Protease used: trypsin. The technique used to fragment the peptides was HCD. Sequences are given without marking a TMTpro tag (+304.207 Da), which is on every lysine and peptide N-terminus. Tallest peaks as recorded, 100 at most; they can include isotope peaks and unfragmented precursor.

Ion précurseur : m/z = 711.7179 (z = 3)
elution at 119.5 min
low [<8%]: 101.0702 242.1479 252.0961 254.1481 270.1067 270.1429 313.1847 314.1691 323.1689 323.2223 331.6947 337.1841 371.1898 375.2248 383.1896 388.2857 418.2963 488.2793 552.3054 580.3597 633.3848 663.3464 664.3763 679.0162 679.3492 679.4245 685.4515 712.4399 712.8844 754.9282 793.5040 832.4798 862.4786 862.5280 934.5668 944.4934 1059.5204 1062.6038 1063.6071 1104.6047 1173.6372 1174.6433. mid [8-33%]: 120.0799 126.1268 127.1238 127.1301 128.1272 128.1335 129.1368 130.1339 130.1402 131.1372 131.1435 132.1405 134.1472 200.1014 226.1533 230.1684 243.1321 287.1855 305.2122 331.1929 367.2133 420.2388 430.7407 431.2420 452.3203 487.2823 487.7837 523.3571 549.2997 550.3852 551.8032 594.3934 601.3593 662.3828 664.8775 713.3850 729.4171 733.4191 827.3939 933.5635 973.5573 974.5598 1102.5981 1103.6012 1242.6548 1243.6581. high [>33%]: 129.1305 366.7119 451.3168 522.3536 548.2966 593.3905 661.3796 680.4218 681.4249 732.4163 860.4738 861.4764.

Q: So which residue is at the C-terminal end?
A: It is lysine (K).

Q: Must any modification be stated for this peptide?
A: Yes, list phosphorylation on S9.

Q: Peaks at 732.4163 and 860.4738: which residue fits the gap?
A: Taking the difference yields 128.0575, in agreement with glutamine (Q), residue mass 128.0586.

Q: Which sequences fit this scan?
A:
#1 DQIAQLEAS(ph)LSAAK (near certain)

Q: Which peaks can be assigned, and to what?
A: 451.32 = y1; 860.47 = b5; 680.42 = y4; 522.35 = y2; 661.38 = b3; 593.39 = y3; 732.42 = b4; 861.48 = b5 isotope; 548.30 = b2; 681.42 = y4 isotope; 129.13 = tag reporter; 973.56 = b6; 127.12 = tag reporter; 733.42 = b4 isotope; 129.14 = tag reporter; 134.15 = tag reporter; 127.13 = tag reporter; 130.14 = tag reporter; 131.14 = tag reporter; 130.13 = tag reporter; 523.36 = y2 isotope; 132.14 = tag reporter; 594.39 = y3 isotope; 1103.60 = b7 isotope; 128.13 = tag reporter; 662.38 = b3 isotope; 452.32 = y1 isotope; 974.56 = b6 isotope; 1102.60 = b7; 128.13 = tag reporter; 200.10 = internal-AQ; 126.13 = tag reporter; 243.13 = internal-LE; 305.21 = cleaved tag; 933.56 = y7-H3PO4; 420.24 = b1; 131.14 = tag reporter; 1243.66 = b9-H3PO4 isotope; 549.30 = b2 isotope; 1242.65 = b9-H3PO4; 101.07 = Imm-Q; 934.57 = y7-H3PO4 isotope; 1173.64 = b8; 793.50 = y5; 862.48 = b5 2nd isotope; 633.38 = a3; 862.53 = y6-H3PO4; 832.48 = a5; 1062.60 = y8-H3PO4; 1104.60 = b7 2nd isotope; 1174.64 = b8 isotope; 242.15 = internal-QI; 313.18 = internal-QIA; 1063.61 = y8-H3PO4 isotope; 314.17 = internal-LEA; 371.19 = internal-QLE

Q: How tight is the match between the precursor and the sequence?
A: The calculated m/z is 711.7198, so the error is -2.7 ppm.